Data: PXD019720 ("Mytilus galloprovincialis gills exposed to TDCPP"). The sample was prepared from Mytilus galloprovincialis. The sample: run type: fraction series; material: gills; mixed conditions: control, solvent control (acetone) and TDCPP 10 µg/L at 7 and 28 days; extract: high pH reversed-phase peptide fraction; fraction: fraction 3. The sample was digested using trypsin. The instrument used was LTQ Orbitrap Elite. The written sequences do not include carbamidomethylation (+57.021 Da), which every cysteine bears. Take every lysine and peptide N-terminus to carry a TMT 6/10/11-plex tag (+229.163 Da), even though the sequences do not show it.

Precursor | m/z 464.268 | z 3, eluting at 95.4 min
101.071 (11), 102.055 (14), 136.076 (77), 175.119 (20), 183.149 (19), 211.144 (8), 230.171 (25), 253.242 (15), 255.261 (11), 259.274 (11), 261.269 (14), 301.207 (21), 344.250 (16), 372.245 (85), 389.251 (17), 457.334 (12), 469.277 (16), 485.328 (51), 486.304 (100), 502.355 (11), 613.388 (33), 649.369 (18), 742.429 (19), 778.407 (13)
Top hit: AAIQEYPITR (confident)
Chemical formula: C60[13C]4H104N15[15N]O18; Calculated monoisotopic mass: 1389.7819 Da; Share of listed intensity explained: 90%; Bond coverage: 8 of 9; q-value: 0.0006; Protein match: phenylalanine 4-monooxygenase (MGAL_10B034355, A0A8B6G0G5); Position in protein: 344-353; Taxon: Mytilus galloprovincialis; Observed mass: 1389.782 Da; Order not fixed by the main ion series: I8-T9
Peaks accounted for: {"y4+": 486.304, "b2+": 372.245, "imm Y": 136.076, "b3+": 485.328, "b4+": 613.388, "whole tag": 230.171, "b1+": 301.207, "y1+": 175.119, "internal PI-CO": 183.149, "b5+": 742.429, "y5+": 649.369, "y3+": 389.251, "a2+": 344.250, "y4-NH3+": 469.277, "imm E": 102.055, "y6+": 778.407, "a3+": 457.334, "imm Q": 101.071, "internal PI": 211.144}